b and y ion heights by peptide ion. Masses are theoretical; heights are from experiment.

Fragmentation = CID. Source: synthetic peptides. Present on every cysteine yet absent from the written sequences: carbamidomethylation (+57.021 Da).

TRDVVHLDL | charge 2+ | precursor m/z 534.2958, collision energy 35
247.1288;0.02 <y(2)>
249.1396;0.01 <y(4)^2+>
258.1561;0.01 <b(2)>
286.1635;0.01 <b(5)^2+>
348.2080;0.01 <y(6)^2+>
354.6930;0.51 <b(6)^2+>
360.2129;0.03 <y(3)>
373.1830;0.03 <b(3)>
411.2350;0.36 <b(7)^2+>
468.7485;1.00 <b(8)^2+>
472.2514;0.03 <b(4)>
483.7720;0.01 <y(8)^2+>
497.2718;0.10 <y(4)>
571.3198;0.25 <b(5)>
596.3402;0.02 <y(5)>
695.4086;0.01 <y(6)>
708.3787;0.24 <b(6)>
810.4356;0.01 <y(7)>
821.4628;0.02 <b(7)>
936.4897;0.01 <b(8)>

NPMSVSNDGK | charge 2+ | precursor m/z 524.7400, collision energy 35
204.1343;0.19 <y(2)>
212.1030;0.16 <b(2)>
260.6217;0.02 <y(5)^2+>
310.1559;0.02 <y(6)^2+>
319.1612;0.08 <y(3)>
343.1435;0.28 <b(3)>
419.1922;0.39 <y(8)^2+>
430.1755;0.16 <b(4)>
433.2041;0.23 <y(4)>
467.7186;0.97 <y(9)^2+>
520.2361;0.31 <y(5)>
529.2439;0.01 <b(5)>
616.2759;0.09 <b(6)>
619.3046;0.49 <y(6)>
706.3366;1.00 <y(7)>
730.3188;0.02 <b(7)>
837.3771;0.26 <y(8)>
845.3458;0.17 <b(8)>
902.3672;0.05 <b(9)>
934.4299;0.01 <y(9)>

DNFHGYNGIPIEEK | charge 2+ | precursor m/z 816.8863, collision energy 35
230.0771;0.01 <b(2)>
276.1554;0.05 <y(2)>
377.1456;0.01 <b(3)>
393.2238;0.01 <y(7)^2+>
405.1980;0.05 <y(3)>
424.6697;0.01 <b(7)^2+>
450.2453;0.01 <y(8)^2+>
453.1805;0.01 <b(8)^2+>
509.7225;0.01 <b(9)^2+>
514.2045;0.11 <b(4)>
518.2820;0.02 <y(4)>
531.7769;0.01 <y(9)^2+>
558.2489;0.01 <b(10)^2+>
560.2877;0.01 <y(10)^2+>
571.2260;0.08 <b(5)>
614.7909;0.02 <b(11)^2+>
615.3348;1.00 <y(5)>
628.8171;0.34 <y(11)^2+>
679.3122;0.01 <b(12)^2+>
702.3513;0.05 <y(12)^2+>
728.4189;0.03 <y(6)>
734.2892;0.12 <b(6)>
743.8335;0.01 <b(13)^2+>
759.3728;0.13 <y(13)^2+>
785.4404;0.16 <y(7)>
848.3322;0.07 <b(7)>
899.4833;0.12 <y(8)>
905.3536;0.09 <b(8)>
1018.4377;0.81 <b(9)>
1062.5466;0.10 <y(9)>
1115.4905;0.01 <b(10)>
1119.5681;0.38 <y(10)>
1228.5746;0.07 <b(11)>
1256.6270;0.06 <y(11)>
1357.6172;0.10 <b(12)>
1403.6954;0.01 <y(12)>
1486.6598;0.05 <b(13)>

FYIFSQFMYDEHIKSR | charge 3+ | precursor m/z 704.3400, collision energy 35
252.1686;0.01 <y(4)^2+>
262.1510;0.01 <y(2)>
311.1390;0.15 <b(2)>
320.6981;0.01 <y(5)^2+>
385.2194;0.01 <y(6)^2+>
390.2459;0.01 <y(3)>
424.2231;0.06 <b(3)>
442.7329;0.01 <y(7)^2+>
503.3300;0.01 <y(4)>
524.2645;0.02 <y(8)^2+>
571.2915;0.02 <b(4)>
589.7848;0.04 <y(9)^2+>
640.3889;0.03 <y(5)>
658.3235;0.02 <b(5)>
663.3190;0.07 <y(10)^2+>
727.3483;0.05 <y(11)^2+>
769.4315;0.01 <y(6)>
770.8643;0.26 <y(12)^2+>
786.3821;0.01 <b(6)>
804.8450;0.01 <b(12)^2+>
844.3985;0.69 <y(13)^2+>
861.3871;0.01 <b(13)^2+>
884.4584;0.01 <y(7)>
900.9406;1.00 <y(14)^2+>
925.4346;0.01 <b(14)^2+>
933.4505;0.01 <b(7)>
968.9506;0.01 <b(15)^2+>
982.4722;0.06 <y(15)^2+>
1047.5217;0.01 <y(8)>
1064.4910;0.01 <b(8)>
1178.5623;0.01 <y(9)>
1227.5543;0.01 <b(9)>
1325.6307;0.01 <y(10)>
1342.5813;0.01 <b(10)>
1471.6239;0.01 <b(11)>
1540.7213;0.01 <y(12)>

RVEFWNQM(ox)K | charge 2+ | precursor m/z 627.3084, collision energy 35
256.1768;0.06 <b(2)>
266.6476;0.01 <b(4)^2+>
268.6285;0.01 <y(4)^2+>
294.1482;0.22 <y(2)>
359.6872;0.11 <b(5)^2+>
385.2194;0.51 <b(3)>
416.7086;0.09 <b(6)^2+>
422.2068;0.05 <y(3)>
480.7379;0.27 <b(7)^2+>
499.7237;0.03 <y(7)^2+>
532.2878;0.49 <b(4)>
536.2497;0.28 <y(4)>
549.2579;0.02 <y(8)^2+>
554.2557;0.27 <b(8)^2+>
718.3671;0.78 <b(5)>
722.3290;0.14 <y(5)>
832.4100;0.68 <b(6)>
869.3975;0.32 <y(6)>
960.4686;1.00 <b(7)>
998.4400;0.08 <y(7)>
1097.5084;0.07 <y(8)>
1107.5040;0.41 <b(8)>

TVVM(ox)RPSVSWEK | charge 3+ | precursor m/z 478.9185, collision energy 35
138.5813;0.01 <y(2)^2+>
147.1128;0.01 <y(1)>
201.1234;0.08 <b(2)>
231.6210;0.01 <y(3)^2+>
275.1370;0.01 <y(4)^2+>
276.1554;0.01 <y(2)>
300.1918;0.01 <b(3)>
302.1678;0.01 <b(5)^2+>
324.6712;0.01 <y(5)^2+>
368.1872;0.01 <y(6)^2+>
394.2102;0.01 <b(7)^2+>
443.7444;0.01 <b(8)^2+>
447.2272;0.01 <b(4)>
462.2347;0.01 <y(3)>
487.2604;0.01 <b(9)^2+>
494.7642;0.01 <y(8)^2+>
549.2667;0.01 <y(4)>
568.2819;0.04 <y(9)^2+>
580.3000;0.01 <b(10)^2+>
603.3283;0.01 <b(5)>
617.8161;1.00 <y(10)^2+>
644.8214;0.01 <b(11)^2+>
648.3351;0.01 <y(5)>
667.3503;0.03 <y(11)^2+>
700.3810;0.01 <b(6)>
735.3672;0.01 <y(6)>
787.4131;0.01 <b(7)>
832.4199;0.01 <y(7)>
886.4815;0.01 <b(8)>
973.5135;0.01 <b(9)>
988.5211;0.01 <y(8)>
1159.5929;0.01 <b(10)>

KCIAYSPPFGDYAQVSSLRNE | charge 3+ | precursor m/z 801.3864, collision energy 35
262.1034;0.05 <y(2)>
266.1479;0.01 <y(4)^2+>
289.1329;0.01 <b(2)>
309.6639;0.01 <y(5)^2+>
353.1799;0.01 <y(6)^2+>
362.1783;0.01 <b(6)^2+>
402.2169;0.03 <b(3)>
418.2045;0.22 <y(3)>
459.2311;0.01 <b(8)^2+>
473.2541;0.03 <b(4)>
502.2620;0.02 <y(9)^2+>
531.2885;0.12 <y(4)>
532.7653;0.03 <b(9)^2+>
561.2761;0.01 <b(10)^2+>
583.7936;0.02 <y(10)^2+>
618.3206;0.23 <y(5)>
636.3174;0.25 <b(5)>
641.3071;0.01 <y(11)^2+>
700.3212;0.11 <b(12)^2+>
705.3526;0.56 <y(6)>
723.3494;0.39 <b(6)>
735.8397;0.10 <b(13)^2+>
743.3521;0.05 <y(13)^2+>
791.8784;0.12 <y(14)^2+>
804.4210;0.01 <y(7)>
820.4022;0.01 <b(7)>
840.4048;0.48 <y(15)^2+>
849.4033;0.47 <b(15)^2+>
883.9208;0.23 <y(16)^2+>
892.9193;0.20 <b(16)^2+>
917.4550;0.01 <b(8)>
932.4796;0.18 <y(8)>
936.4352;0.08 <b(17)^2+>
965.4525;0.09 <y(17)^2+>
992.9773;0.34 <b(18)^2+>
1000.9711;0.02 <y(18)^2+>
1003.5167;0.06 <y(9)>
1057.5131;0.02 <y(19)^2+>
1064.5233;0.06 <b(9)>
1071.0278;1.00 <b(19)^2+>
1121.5448;0.01 <b(10)>
1128.0493;0.10 <b(20)^2+>
1137.5284;0.09 <y(20)^2+>
1166.5801;0.02 <y(10)>
1236.5718;0.02 <b(11)>
1281.6069;0.01 <y(11)>
1338.6284;0.01 <y(12)>
1399.6351;0.02 <b(12)>
1470.6722;0.03 <b(13)>
1485.6969;0.01 <y(13)>
1582.7496;0.01 <y(14)>
1784.8312;0.01 <b(16)>

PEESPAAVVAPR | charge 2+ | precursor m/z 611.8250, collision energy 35
175.1190;0.01 <y(1)>
227.1026;0.27 <b(2)>
272.1717;0.09 <y(2)>
343.2088;0.23 <y(3)>
356.1452;0.19 <b(3)>
390.7400;0.02 <y(8)^2+>
434.2560;0.01 <y(9)^2+>
442.2773;0.21 <y(4)>
443.1772;0.41 <b(4)>
498.7773;0.01 <y(10)^2+>
540.2300;0.03 <b(5)>
541.3456;0.19 <y(5)>
563.2986;0.01 <y(11)^2+>
682.3043;0.10 <b(7)>
683.4199;0.09 <y(7)>
780.4727;1.00 <y(8)>
781.3727;0.45 <b(8)>
867.5047;0.39 <y(9)>
880.4411;0.16 <b(9)>
951.4782;0.08 <b(10)>
996.5472;0.60 <y(10)>
1048.5310;0.01 <b(11)>
1125.5898;0.07 <y(11)>

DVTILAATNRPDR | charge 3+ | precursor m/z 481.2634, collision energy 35
175.1190;0.01 <y(1)>
194.1030;0.01 <y(3)^2+>
215.1026;0.08 <b(2)>
272.1535;0.01 <y(4)^2+>
290.1459;0.01 <y(2)>
316.1503;0.03 <b(3)>
329.1750;0.01 <y(5)^2+>
379.6988;0.02 <y(6)^2+>
387.1987;0.01 <y(3)>
415.2174;0.06 <y(7)^2+>
429.2344;0.04 <b(4)>
450.7359;0.09 <y(8)^2+>
507.2780;0.35 <y(9)^2+>
528.2958;0.01 <b(10)^2+>
542.3184;0.02 <b(5)>
543.2997;0.01 <y(4)>
563.8200;0.15 <y(10)^2+>
613.3555;0.03 <b(6)>
614.3439;1.00 <y(11)^2+>
634.3357;0.01 <b(12)^2+>
657.3427;0.01 <y(5)>
684.3926;0.01 <b(7)>
758.3904;0.01 <y(6)>
785.4404;0.01 <b(8)>
829.4275;0.01 <y(7)>
899.4833;0.01 <b(9)>
900.4646;0.01 <y(8)>